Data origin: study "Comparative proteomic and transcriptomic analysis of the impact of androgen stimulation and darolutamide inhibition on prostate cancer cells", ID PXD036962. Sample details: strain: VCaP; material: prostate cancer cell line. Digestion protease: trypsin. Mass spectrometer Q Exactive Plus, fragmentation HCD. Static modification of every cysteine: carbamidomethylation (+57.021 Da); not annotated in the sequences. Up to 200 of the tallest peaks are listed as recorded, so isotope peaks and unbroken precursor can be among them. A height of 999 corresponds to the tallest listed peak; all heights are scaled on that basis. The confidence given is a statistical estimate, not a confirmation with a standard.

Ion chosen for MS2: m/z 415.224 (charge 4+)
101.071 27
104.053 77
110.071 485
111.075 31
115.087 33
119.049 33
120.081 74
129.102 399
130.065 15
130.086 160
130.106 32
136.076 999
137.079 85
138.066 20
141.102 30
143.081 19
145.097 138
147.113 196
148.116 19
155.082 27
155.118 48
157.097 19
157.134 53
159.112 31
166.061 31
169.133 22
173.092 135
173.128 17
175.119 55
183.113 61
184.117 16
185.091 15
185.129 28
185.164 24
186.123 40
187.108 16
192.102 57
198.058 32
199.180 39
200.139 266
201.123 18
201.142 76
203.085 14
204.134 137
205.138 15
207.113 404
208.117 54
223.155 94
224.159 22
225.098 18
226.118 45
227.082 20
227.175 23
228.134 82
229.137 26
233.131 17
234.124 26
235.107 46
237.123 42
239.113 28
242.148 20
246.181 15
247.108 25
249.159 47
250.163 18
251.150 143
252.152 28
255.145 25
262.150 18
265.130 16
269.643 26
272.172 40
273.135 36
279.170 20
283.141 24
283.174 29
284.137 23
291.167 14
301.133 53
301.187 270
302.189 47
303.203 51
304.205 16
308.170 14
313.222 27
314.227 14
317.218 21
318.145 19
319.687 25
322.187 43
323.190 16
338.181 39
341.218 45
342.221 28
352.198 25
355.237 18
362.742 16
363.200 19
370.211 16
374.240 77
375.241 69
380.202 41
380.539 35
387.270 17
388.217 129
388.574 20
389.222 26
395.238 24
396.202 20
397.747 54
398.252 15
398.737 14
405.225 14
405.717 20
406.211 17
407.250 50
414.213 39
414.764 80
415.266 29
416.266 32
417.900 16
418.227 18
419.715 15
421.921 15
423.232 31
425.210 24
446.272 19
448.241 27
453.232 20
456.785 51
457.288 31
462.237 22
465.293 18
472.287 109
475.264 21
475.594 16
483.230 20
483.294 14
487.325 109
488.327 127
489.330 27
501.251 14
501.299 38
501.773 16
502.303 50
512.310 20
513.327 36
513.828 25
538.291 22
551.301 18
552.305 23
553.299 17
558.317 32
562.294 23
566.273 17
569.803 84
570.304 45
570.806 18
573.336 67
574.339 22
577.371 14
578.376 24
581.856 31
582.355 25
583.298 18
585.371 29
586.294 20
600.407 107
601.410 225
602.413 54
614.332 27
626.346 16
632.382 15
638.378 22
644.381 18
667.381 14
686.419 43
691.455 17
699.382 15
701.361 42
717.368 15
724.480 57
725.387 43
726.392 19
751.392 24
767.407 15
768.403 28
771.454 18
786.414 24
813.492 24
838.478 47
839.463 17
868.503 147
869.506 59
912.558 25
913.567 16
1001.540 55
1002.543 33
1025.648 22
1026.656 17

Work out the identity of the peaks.
y1 +K (147.11); y2 +G (204.13); y3 +P (301.19); y4 +S (388.22); y5 +L (501.30); y6++ +H (319.69); y7 +S (725.39); y7++ (363.20); y8 +L (838.48); y9 +Y (1001.54); y10++ +H (569.80); y10+++ (380.20); y11++ +L (626.35); y11+++ (417.90); y13+++ +TA (475.26); b2 +AY (235.11); b12+++ (453.23); y1-H2O (129.10); y1-NH3 (130.09); y2-H2O (186.12); y2-NH3 (187.11); y3-H2O (283.17); y4-H2O (370.21); y5-H2O (483.29); y5-H2O++ (242.15); b3-H2O (318.15); a2 (207.11); internal TA-CO (145.10); internal PG (155.08); internal SP-CO (157.10); internal AL-CO (157.13); internal TA (173.09); internal LS-CO (173.13); internal LS-H2O (183.11); internal SP (185.09); internal AL (185.13); internal LS (201.12); internal LH-CO (223.16); internal SH (225.10); internal LH (251.15); internal ALH (322.19); internal LSH (338.18); internal LHY (414.21); internal TALH (423.23); immonium H (110.07); immonium Y (136.08); immonium H isotope (111.08); y1-H2O isotope (130.11); immonium Y isotope (137.08); y1 isotope (148.12); internal LS-H2O isotope (184.12); y2 isotope (205.14); a2 isotope (208.12); internal LH-CO isotope (224.16); internal LH isotope (252.15); y3 isotope (302.19); internal ALH isotope (323.19); y10+++ isotope (380.54); y4 isotope (389.22); y13+++ isotope (475.59); y10++ isotope (570.30); y10++ 2nd isotope (570.81); y7 isotope (726.39); y9 isotope (1002.54)

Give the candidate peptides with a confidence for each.
AYTALHYLSHLSPGK, 0.99

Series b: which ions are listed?
b2 and b12.

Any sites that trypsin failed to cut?
No site was missed.